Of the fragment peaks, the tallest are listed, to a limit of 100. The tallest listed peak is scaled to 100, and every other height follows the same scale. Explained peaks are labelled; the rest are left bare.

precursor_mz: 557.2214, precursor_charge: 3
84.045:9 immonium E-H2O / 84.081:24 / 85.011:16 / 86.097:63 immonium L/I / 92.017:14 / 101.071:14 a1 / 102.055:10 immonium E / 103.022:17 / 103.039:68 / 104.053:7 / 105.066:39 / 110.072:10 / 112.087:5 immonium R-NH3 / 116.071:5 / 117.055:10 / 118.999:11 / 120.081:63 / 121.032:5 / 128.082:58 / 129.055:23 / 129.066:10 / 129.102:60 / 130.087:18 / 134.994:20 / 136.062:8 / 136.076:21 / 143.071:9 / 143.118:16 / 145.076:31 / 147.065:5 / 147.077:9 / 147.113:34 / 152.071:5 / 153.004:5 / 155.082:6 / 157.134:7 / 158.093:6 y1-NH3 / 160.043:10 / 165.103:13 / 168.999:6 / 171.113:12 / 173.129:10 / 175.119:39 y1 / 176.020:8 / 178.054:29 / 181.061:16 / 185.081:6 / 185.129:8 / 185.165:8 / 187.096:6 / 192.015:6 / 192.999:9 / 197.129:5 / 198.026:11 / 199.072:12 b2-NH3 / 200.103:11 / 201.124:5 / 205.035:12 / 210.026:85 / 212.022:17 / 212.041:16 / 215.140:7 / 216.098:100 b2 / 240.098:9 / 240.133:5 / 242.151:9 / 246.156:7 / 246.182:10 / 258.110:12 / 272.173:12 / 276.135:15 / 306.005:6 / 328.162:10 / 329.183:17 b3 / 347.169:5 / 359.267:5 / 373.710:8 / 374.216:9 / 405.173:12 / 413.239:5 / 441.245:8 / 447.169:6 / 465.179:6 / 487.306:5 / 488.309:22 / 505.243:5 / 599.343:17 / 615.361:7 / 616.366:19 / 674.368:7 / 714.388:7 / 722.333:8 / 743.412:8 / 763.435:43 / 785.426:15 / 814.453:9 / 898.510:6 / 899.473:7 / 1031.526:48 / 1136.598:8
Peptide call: QSLEAC[+57.0215]EEWC[+57.0215]SDR, probability 0.70 / other, probability 0.30

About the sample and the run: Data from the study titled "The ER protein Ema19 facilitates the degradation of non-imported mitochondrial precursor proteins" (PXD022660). Species in the dataset: Chlamydomonas reinhardtii and Saccharomyces cerevisiae. Experimental condition: material: cell lysate; medium: full medium with 2% glucose; extract: GFP-Trap co-immunoprecipitation, on-bead tryptic digest. Digested with trypsin. Note that the instrument was Q Exactive HF. These are deconvoluted peaks, so an ion of higher charge, the precursor included, can appear at its 1+ m/z.